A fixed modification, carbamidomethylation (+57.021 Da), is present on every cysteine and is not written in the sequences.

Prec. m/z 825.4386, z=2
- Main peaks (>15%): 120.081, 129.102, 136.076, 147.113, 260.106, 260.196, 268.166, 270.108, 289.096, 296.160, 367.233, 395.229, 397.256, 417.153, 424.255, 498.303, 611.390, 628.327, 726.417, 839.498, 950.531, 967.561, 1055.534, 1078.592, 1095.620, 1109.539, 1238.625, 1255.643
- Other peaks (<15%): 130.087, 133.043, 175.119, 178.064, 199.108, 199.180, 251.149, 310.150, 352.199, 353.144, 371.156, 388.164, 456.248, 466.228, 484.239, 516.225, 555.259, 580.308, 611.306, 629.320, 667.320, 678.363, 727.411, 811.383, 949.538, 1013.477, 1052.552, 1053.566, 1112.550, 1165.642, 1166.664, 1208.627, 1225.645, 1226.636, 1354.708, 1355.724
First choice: (pyro)-QAIVCQQLDLTHLK (confidence 99%)
Modifications: cyclisation to pyroglutamate on the N-terminus
Calculated mass: 1648.8607 Da
Precursor error: +1.2 ppm
Backbone bonds with an ion: 11 of 13
Source protein: ATP-binding cassette sub-family E member 1 (ABCE1, P61221)
Location: 197-210
Marked peaks: 147.113 y1 | 260.196 y2 | 397.256 y3 | 498.303 y4 | 611.390 y5 | 726.417 y6 | 839.498 y7 | 967.561 y8 | 1095.620 y9 | 1255.643 y10 | 628.327 y10^2+ | 1354.708 y11 | 296.160 b3 | 395.229 b4 | 555.259 b5 | 811.383 b7 | 129.102 y1-18 | 130.087 y1-17 | 949.538 y8-18 | 950.531 y8-17 | 1078.592 y9-17 | 1238.625 y10-17 | 268.166 a3 | 367.233 a4 | 251.149 internal HL | 260.106 internal VC | 289.096 internal CQ | 352.199 internal LTH | 388.164 internal VCQ | 417.153 internal CQQ | 516.225 internal VCQQ | 133.043 imm(C(cam))

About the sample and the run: The sample derives from Homo sapiens. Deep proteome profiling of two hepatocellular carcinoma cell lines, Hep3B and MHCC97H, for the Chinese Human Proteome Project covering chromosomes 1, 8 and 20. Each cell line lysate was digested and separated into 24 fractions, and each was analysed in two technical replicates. Experimental condition: run type: fraction series; strain: Hep3B; material: cells; health: hepatocellular carcinoma; method: Q Exactive, data-dependent LC-MS/MS; fraction: fraction 9. The peptide ions were fragmented by HCD.